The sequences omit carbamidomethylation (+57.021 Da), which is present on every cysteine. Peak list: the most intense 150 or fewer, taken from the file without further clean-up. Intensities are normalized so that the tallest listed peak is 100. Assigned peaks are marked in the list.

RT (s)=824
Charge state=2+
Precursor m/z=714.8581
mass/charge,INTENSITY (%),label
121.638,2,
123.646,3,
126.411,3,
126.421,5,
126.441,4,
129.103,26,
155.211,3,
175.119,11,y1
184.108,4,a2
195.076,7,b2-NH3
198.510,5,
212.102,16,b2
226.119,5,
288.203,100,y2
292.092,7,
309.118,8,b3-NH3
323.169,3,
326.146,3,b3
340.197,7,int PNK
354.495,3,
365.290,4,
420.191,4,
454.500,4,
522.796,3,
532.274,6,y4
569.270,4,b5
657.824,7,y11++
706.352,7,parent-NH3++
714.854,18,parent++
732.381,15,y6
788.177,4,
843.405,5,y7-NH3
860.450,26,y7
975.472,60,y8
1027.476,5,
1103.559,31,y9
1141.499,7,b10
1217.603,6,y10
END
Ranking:
1) NPNKDQSLEDIR - almost certain, 99%
Precursor error: +0.8 ppm; Explained intensity: 79%; Cleavages seen: 9 of 11; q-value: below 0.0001; Source protein: Uncharacterized protein (SMACR_01469, A0A8S8ZTA1); Organism: Sordaria macrospora; Order not fixed by the main ion series: S7-L8, E9-D10

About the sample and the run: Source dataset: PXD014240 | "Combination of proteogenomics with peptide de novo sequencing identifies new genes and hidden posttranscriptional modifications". Material from Sordaria macrospora was analysed. Sample conditions: strain: R19027 (wild type); genotype: wild type; genome: PRJNA391581; material: mycelium; time: 7 days; medium: BMM liquid medium; method: trypsin digestion, pH 8. For digestion, trypsin was used.